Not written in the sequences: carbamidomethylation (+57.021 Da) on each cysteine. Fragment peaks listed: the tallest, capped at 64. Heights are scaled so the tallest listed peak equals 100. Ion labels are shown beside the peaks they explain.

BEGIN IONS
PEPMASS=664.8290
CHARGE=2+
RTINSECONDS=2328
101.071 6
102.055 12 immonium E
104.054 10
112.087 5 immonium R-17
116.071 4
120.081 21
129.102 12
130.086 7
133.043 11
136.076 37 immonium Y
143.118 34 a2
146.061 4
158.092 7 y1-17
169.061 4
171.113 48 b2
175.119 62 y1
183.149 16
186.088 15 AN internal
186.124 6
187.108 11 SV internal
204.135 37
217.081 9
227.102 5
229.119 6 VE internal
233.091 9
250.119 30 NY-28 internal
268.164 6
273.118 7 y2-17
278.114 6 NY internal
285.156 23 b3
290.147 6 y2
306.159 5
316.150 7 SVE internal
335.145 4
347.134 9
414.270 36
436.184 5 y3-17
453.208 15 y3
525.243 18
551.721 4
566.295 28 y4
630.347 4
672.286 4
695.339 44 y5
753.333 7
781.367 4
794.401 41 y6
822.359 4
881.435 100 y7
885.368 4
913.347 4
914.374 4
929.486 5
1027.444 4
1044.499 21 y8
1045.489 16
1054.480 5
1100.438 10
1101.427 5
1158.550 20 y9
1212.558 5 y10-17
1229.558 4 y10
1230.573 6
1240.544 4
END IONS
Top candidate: VANYSVEIYDR (0.99)
Mass error: +2.0 ppm; Matched intensity: 64%; Order taken from the database: none

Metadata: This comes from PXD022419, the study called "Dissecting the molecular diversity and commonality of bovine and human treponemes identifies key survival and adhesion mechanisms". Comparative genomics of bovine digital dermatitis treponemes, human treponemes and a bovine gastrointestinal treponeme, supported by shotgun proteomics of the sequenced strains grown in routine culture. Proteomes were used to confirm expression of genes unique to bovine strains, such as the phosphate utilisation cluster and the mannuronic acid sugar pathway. Sample conditions: organism: Treponema pedis; material: cell pellet. The proteins were cleaved with trypsin. Spectra from Q Exactive.